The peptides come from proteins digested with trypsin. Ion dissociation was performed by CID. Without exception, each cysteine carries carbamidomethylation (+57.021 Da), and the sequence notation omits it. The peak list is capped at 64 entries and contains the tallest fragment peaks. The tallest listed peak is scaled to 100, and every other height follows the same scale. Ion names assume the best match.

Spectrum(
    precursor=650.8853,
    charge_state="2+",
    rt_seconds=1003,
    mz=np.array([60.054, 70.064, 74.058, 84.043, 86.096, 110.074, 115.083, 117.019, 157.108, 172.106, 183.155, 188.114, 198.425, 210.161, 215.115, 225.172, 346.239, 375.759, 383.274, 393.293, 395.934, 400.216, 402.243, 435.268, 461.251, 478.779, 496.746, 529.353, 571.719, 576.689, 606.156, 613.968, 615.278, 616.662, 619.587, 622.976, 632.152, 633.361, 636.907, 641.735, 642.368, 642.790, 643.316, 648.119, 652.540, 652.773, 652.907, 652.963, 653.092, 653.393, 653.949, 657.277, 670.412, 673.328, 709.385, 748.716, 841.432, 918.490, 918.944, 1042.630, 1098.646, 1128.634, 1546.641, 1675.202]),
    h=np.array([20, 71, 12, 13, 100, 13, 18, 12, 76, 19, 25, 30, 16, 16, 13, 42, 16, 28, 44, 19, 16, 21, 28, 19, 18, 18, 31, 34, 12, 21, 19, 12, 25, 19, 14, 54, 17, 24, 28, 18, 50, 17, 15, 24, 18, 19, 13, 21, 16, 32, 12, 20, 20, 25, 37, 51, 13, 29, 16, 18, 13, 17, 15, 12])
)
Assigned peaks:
m/z 402.243: y4
m/z 918.490: y9
m/z 383.274: b3
m/z 670.412: b6
m/z 478.779: b9²⁺
m/z 157.108: y1-H2O
m/z 215.115: y2-NH3
m/z 653.393: b6-NH3
m/z 642.368: parent-NH3²⁺
m/z 400.216: int LQTG
m/z 74.058: immonium T
m/z 84.043: immonium Q-NH3
m/z 86.096: immonium L/I
Best candidate: RLISSLQTGIGR
Probability correct: 0.90
Formula: C55H101N19O17
Calculated mass: 1299.7623 Da
Backbone bonds with an ion: 4 of 11
Measured neutral mass: 1299.756 Da